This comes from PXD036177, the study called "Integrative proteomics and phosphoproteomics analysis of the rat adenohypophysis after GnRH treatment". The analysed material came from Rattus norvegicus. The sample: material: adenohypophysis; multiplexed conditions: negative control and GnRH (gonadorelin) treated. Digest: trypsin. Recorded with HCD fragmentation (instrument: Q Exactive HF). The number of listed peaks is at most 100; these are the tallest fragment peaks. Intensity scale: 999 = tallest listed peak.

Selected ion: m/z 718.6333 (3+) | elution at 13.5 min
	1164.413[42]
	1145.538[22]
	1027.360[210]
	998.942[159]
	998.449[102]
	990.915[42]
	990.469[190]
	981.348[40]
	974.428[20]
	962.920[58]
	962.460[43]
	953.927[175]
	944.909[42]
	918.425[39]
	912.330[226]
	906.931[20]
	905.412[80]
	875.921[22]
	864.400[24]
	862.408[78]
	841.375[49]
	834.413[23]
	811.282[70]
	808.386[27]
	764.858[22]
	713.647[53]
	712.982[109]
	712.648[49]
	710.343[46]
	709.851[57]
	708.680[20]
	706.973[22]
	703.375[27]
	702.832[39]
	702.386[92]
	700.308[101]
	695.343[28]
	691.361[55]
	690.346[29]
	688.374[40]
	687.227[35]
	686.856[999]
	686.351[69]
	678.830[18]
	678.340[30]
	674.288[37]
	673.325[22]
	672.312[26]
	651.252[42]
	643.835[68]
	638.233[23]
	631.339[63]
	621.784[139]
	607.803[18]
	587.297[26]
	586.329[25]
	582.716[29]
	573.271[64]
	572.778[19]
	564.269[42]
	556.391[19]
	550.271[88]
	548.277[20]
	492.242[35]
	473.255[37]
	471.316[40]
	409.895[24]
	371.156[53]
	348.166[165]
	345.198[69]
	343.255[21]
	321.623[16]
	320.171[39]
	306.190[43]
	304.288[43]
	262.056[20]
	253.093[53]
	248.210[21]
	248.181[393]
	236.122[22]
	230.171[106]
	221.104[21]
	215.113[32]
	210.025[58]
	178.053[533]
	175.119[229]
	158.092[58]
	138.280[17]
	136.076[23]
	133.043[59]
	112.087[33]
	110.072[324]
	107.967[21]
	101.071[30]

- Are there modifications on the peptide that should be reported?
  Yes. Mods: a TMT 6/10/11-plex tag on the N-terminus, carbamidomethylation on C3, carbamidomethylation on C5, deamidation on N8, carbamidomethylation on C10 and carbamidomethylation on C14.

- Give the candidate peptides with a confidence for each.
  [+229.1629]-LQC[+57.0215]AC[+57.0215]QHN[+0.9840]TC[+57.0215]GGSC[+57.0215]DR
Confidence in the match: almost certain

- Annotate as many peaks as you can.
  110.07 -> imm(H); 175.12 -> y1; 912.33 -> y8; 1027.36 -> y9; 990.47 -> b6; 621.78 -> b8++; 230.17 -> whole tag; 702.39 -> b4; 862.41 -> b5; 811.28 -> y7; 631.34 -> b3; 133.04 -> imm(C(cam)); 158.09 -> y1-NH3; 651.25 -> y6; 564.27 -> b7++; 1164.41 -> y10; 471.32 -> b2; 112.09 -> imm(R-NH3); 101.07 -> imm(Q); 582.72 -> y10++; 672.31 -> b9++; 834.41 -> a5; 638.23 -> y11-NH3++; 343.26 -> b1

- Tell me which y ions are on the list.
  y1, y6, y7, y8, y9 and y10.

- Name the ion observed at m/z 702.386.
  The peak at m/z 702.386 belongs to b4, i.e. the first 4 residues (LQCA), charge 1+.